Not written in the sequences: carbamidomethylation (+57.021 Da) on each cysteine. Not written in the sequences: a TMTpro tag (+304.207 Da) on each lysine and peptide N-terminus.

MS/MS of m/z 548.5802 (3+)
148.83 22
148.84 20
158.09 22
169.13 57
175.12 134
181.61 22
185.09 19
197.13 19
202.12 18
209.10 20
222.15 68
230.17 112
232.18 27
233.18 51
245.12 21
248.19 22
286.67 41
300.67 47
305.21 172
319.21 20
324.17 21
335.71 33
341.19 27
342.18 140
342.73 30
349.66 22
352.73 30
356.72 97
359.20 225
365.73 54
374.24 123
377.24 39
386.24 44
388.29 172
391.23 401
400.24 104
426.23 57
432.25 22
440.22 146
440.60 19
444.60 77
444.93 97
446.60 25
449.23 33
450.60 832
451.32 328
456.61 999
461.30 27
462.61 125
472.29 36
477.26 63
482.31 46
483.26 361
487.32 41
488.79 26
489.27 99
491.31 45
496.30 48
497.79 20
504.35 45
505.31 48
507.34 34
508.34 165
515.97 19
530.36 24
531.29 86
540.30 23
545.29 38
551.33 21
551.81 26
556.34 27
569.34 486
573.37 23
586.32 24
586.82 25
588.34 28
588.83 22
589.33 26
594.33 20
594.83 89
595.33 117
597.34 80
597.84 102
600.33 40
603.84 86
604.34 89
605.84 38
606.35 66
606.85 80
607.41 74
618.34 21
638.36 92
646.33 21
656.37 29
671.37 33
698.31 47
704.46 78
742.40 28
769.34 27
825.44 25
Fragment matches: {"175.12": "y1 +R", "359.20": "y3 +PS", "472.29": "y4 +L", "569.34": "y5 +P", "158.09": "y1-NH3", "245.12": "y2-NH3", "341.19": "y3-H2O", "342.18": "y3-NH3", "551.33": "y5-H2O", "638.36": "y6-H3PO4", "487.32": "b2-H3PO4", "305.21": "cleaved tag"}
Interpretation: S[+79.9663]LS[+79.9663]RS[+79.9663]PLPSR [90%]
PTMs: phosphorylation on S1, phosphorylation on S3 and phosphorylation on S5
Bond coverage: 4 of 9
Source protein: Cyclin-dependent kinase 12 (CDK12, Q9NYV4)
Stretches of unproven order: S1-S5, P8-S9

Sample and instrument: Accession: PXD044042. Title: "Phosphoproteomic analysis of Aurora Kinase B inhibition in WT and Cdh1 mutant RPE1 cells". The sample comes from Homo sapiens. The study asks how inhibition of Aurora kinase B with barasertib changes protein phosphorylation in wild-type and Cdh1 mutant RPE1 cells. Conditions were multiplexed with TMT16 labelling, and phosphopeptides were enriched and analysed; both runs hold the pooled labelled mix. Sample details: strain: RPE1; material: cells; tmt mix: wild type and Cdh1 mutant, barasertib and untreated. Peptides were generated by digestion with trypsin. Spectra from Orbitrap Eclipse, fragmentation method HCD.